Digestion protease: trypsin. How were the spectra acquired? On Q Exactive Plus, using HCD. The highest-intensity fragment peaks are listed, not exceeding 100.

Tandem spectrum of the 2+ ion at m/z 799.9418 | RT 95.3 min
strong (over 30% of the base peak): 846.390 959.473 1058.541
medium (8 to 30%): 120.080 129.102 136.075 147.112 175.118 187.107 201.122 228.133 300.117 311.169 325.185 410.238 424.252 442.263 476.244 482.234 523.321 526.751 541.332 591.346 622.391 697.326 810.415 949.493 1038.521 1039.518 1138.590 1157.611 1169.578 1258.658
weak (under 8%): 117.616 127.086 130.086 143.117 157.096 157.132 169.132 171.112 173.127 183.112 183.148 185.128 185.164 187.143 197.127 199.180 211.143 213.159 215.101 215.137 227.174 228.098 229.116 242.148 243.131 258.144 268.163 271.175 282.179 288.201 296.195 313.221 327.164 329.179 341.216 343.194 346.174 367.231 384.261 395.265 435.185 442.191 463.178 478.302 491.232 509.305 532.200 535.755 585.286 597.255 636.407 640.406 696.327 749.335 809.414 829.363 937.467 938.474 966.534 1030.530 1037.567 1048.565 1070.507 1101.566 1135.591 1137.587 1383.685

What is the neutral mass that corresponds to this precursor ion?
(m/z − 1.00728) × 2 = 1597.869 Da.

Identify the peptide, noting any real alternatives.
VGALTVVLPSADEATR (0.99)

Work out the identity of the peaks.
129.102 a2, 157.096 b2, 157.132 internal AL-CO, 173.127 internal TV-CO, 175.118 y1, 183.112 internal TV-H2O, 183.148 internal LP-CO, 185.128 internal AL, 185.164 internal VL-CO, 187.143 internal LT-CO, 197.127 internal LT-H2O, 201.122 internal TV, 211.143 internal LP, 213.159 internal VL, 215.137 internal LT, 228.133 b3, 242.148 internal GAL, 313.221 a4, 341.216 b4, 343.194 internal GALT, 424.252 b5-H2O, 442.263 b5, 476.244 y4, 523.321 b6-H2O, 541.332 b6, 622.391 b7-H2O, 749.335 y7, 829.363 y8-NH3, 846.390 y8, 959.473 y9, 1058.541 y10, 1157.611 y11, 1258.658 y12

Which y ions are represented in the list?
y1, y4, y7, y8, y9, y10, y11 and y12.